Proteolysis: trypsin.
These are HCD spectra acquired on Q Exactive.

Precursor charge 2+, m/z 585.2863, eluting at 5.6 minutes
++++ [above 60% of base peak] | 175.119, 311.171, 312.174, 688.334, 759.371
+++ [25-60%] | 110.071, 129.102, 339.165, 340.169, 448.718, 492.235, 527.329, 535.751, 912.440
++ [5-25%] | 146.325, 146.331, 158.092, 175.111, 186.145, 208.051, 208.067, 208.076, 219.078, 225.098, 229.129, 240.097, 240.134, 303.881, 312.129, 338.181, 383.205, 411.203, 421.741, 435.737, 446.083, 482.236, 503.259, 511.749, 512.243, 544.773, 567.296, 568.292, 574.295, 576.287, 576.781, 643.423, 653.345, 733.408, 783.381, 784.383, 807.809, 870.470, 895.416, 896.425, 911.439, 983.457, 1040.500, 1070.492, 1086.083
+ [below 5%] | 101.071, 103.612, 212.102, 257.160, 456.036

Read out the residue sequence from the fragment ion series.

Precursor m/z 585.2863, charge 2+, neutral mass 1168.558 Da.

The y ladder begins at 19.018 (water plus a proton) and is read from the C-terminus:
y1 175.119: +156.101 = R
y 503.259: +328.140 = a gap of unknown composition
y 574.295: +71.036 = A
y 688.334: +114.039 = N
y 759.371: +71.037 = A
y 896.425: +137.054 = H
y 983.457: +87.032 = S
y 1070.492: +87.035 = S
End of the y ladder to MH+: 99.07 = V

Starting from a proton (1.007), the b series reads from the N-terminus:
b 411.203: +410.196 = a gap of unknown composition
b 482.236: +71.033 = A

Reading, N- to C-terminus: VSSHANA(328.140 Da)R (unresolved stretches are given as masses).

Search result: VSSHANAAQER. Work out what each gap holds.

Gap 328.140 -> AQE (328.138)
Calculated mass 1168.558 Da; observed 1168.558 Da.

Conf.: almost certain
Labelled peaks:
175.119 y1
503.259 y4
574.295 y5
688.334 y6
759.371 y7
896.425 y8
448.718 y8++
983.457 y9
492.235 y9++
1070.492 y10
535.751 y10++
411.203 b4
482.236 b5
158.092 y1-NH3
383.205 a4
576.287 prec-H2O++
576.781 prec-NH3++
225.098 int. SH
312.129 int. SSH
101.071 imm Q
110.071 imm H